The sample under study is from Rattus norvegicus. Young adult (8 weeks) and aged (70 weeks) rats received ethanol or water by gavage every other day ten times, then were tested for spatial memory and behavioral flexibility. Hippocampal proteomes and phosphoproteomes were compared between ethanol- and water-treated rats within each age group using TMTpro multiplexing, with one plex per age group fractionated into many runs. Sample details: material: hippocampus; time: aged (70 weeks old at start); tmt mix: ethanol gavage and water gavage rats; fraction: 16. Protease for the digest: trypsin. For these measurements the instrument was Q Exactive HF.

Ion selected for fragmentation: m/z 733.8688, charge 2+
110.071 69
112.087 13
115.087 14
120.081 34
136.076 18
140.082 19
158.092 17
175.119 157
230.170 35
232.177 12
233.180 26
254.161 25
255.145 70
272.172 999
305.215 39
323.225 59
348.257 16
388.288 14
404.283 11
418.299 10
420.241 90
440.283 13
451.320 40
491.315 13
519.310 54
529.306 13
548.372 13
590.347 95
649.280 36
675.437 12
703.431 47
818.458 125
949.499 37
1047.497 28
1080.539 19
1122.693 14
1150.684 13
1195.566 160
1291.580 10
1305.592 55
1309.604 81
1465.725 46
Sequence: (+304.21)-DVAIDMMDPR
Certainty: high, 99%
Runners-up: none in contention
PTMs: a TMTpro tag on the N-terminus
Monoisotopic mass: 1465.7230 Da
Error: +0.0 ppm
Share of listed intensity explained: 76%
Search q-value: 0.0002
Species: Rattus norvegicus
Neutral mass: 1465.723 Da
Residues the ladder does not order: none
Peak annotations: 112.087 = immonium R-NH3 | 158.092 = y(1)-NH3 | 175.119 = y(1) | 254.161 = y(2)-H2O | 255.145 = y(2)-NH3 | 272.172 = y(2) | 305.215 = intact tag | 420.241 = b(1) | 491.315 = a(2) | 519.310 = b(2) | 590.347 = b(3) | 649.280 = y(5) | 675.437 = a(4) | 703.431 = b(4) | 818.458 = b(5) | 949.499 = b(6) | 1047.497 = y(9) | 1080.539 = b(7) | 1195.566 = b(8)